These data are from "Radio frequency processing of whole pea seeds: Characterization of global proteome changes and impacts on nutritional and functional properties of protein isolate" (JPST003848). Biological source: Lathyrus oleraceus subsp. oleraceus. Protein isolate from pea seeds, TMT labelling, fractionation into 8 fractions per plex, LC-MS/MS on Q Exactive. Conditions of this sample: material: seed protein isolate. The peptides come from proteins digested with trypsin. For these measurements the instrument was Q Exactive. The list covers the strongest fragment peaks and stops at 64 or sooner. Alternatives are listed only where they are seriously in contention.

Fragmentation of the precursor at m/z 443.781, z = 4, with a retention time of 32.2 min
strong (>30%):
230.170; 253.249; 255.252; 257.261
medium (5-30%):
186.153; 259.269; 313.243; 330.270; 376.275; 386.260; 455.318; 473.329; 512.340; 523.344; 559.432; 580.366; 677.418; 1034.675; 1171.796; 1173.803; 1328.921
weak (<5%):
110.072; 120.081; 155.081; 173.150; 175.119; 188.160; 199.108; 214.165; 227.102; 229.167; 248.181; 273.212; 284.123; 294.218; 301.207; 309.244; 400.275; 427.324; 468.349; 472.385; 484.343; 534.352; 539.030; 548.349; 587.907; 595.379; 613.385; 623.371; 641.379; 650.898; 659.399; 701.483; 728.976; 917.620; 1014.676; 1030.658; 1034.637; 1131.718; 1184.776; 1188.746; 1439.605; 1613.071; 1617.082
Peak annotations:
* 230.170 = cleaved tag
* 677.418 = y4
* 580.366 = y3
* 455.318 = b2
* 376.275 = y1
* 330.270 = a1
* 1034.675 = y5
* 523.344 = y2
* 1188.746 = y7
* 641.379 = b4
* 1131.718 = y6
* 659.399 = y8(2+)
* 120.081 = imm(F)
* 613.385 = a4
* 548.349 = b6(2+)
* 427.324 = a2
* 623.371 = b4-18
Interpretation: K(+229.16)PEGPK(+229.16)PGFK(+229.16), probability 75%; (+229.16)-KPEGPK(+229.16)PGFK(+229.16), probability 20%